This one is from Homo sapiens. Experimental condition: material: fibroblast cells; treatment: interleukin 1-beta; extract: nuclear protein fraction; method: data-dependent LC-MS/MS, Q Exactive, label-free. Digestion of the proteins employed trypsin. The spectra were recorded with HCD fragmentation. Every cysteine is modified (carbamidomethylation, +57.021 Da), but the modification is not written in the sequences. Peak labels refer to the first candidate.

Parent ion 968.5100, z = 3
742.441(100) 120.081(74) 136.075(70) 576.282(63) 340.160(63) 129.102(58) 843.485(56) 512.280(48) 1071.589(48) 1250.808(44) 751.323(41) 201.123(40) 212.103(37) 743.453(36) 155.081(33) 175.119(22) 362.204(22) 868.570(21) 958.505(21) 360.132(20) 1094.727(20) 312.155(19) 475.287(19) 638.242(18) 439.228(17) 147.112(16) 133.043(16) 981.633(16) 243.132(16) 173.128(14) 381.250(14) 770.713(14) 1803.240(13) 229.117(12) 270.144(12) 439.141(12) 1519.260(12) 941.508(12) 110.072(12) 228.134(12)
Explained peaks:
147.112 → y1 +K
362.204 → y4 +SGA
475.287 → y5 +L
742.441 → y8 +PGI
843.485 → y9 +T
958.505 → y10 +D
1071.589 → y11 +I
439.141 → b3 +FMC
638.242 → b5 +AQ
751.323 → b6 +L
129.102 → y1-H2O
201.123 → y2-NH3
941.508 → y10-NH3
340.160 → internal PNQ
360.132 → internal CAQ
381.250 → internal PGIL
439.228 → internal PNQV
120.081 → F immonium
133.043 → C(cam) immonium
Likeliest peptide: FMCAQLPNQVLESISIIDTPGILSGAK at M+1
Certainty: 90%
Competing matches: nothing close
Mods: only the fixed ones; Theoretical neutral mass: 2901.4980 Da; Intensity explained: 55%; Species: Homo sapiens; Residues whose order the peaks leave open: F1-C3, A4-Q5, P7-I16, P20-I22, S24-A26